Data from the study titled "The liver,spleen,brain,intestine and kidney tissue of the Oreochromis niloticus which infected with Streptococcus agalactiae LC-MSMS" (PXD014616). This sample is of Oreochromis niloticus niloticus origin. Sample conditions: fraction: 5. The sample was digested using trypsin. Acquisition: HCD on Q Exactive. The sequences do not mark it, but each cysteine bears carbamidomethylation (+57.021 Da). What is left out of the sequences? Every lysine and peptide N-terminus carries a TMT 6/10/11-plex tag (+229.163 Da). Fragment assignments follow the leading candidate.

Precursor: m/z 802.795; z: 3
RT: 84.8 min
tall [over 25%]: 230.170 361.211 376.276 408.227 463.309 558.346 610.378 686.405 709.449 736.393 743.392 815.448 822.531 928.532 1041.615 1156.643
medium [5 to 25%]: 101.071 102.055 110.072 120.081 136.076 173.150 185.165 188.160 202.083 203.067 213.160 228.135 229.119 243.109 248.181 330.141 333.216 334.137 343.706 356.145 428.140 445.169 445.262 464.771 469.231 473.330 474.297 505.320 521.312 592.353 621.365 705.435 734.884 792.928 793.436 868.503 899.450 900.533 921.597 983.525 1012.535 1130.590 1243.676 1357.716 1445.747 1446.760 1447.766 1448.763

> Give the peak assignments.
376.276 = y1 +K, 463.309 = y2 +S, 610.378 = y3 +F, 709.449 = y4 +V, 822.531 = y5 +I, 921.597 = y6 +V, 445.262 = b2 +SQ, 558.346 = b3 +I, 686.405 = b4 +Q, 815.448 = b5 +E, 928.532 = b6 +L, 1041.615 = b7 +I, 1156.643 = b8 +D, 1243.676 = b9 +S, 1357.716 = b10 +N, 900.533 = a6, 185.165 = internal-VI-CO, 202.083 = internal-SN, 203.067 = internal-DS, 213.160 = internal-VI, 228.135 = internal-QV, 229.119 = internal-ID, 243.109 = internal-NQ, 330.141 = internal-SNQ, 445.169 = internal-DSNQ, 101.071 = immonium Q, 102.055 = immonium E, 120.081 = immonium F, 230.170 = whole tag

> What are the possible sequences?
* SQIQELIDSNQVIVFSK	99%
Probably mixed in: MLFDYLSEK [z=2] - 474.297 = b2, 505.320 = y2, 592.353 = y3, 621.365 = b3, 705.435 = y4, 736.393 = b4, 868.503 = y5, 899.450 = b5, 983.525 = y6, 1012.535 = b6, 1130.590 = y7